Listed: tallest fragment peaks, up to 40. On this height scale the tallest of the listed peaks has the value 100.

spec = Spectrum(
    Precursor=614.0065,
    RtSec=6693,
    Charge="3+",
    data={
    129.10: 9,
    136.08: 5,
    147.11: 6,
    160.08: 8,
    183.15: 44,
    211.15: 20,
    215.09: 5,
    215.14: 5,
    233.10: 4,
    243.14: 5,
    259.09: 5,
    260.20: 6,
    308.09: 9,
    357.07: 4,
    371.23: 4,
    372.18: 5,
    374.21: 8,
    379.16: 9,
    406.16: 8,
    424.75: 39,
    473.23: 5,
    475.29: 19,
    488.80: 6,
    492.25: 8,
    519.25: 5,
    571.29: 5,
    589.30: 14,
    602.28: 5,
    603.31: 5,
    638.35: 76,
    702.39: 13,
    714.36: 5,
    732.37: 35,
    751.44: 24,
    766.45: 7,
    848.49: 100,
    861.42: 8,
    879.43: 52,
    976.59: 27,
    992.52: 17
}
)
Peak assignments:
- 848.49: y7
- 638.35: y5
- 879.43: b7
- 183.15: internal LP-CO
- 424.75: y7++
- 732.37: b6
- 751.44: y6
- 211.15: internal LP
- 475.29: y4
- 992.52: b8
- 589.30: internal PIYSQ
- 702.39: internal PIYSQI
- 379.16: internal YSQ
- 129.10: y1-H2O
- 861.42: b7-H2O
- 374.21: internal PIY
- 406.16: internal EEF
- 492.25: internal IYSQ
- 147.11: y1
- 260.20: y2
- 259.09: internal EE
- 372.18: internal LEE
- 215.14: internal TL
- 714.36: b6-H2O
- 136.08: imm Y
- 215.09: internal MT-H2O
- 243.14: internal LE
- 519.25: internal LEEF
- 233.10: internal MT
- 371.23: y3-NH3
Match: KMTLEEFLPIYSQIK
How sure: confident, 99%
Molecular formula: C86H138N18O24S | Theoretical neutral mass: 1838.9852 Da | Precursor mass error: +6.8 ppm | Share of listed intensity explained: 87% | Bond coverage: 8 of 14 | Residues the ladder does not order: K1-E6, S12-Q13

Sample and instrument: Species listed for the study: Ixodes scapularis and Oryctolagus cuniculus. The sample: extract: urea protein extract, trypsin digest. The proteins underwent trypsin digestion. Data acquired on Q Exactive HF.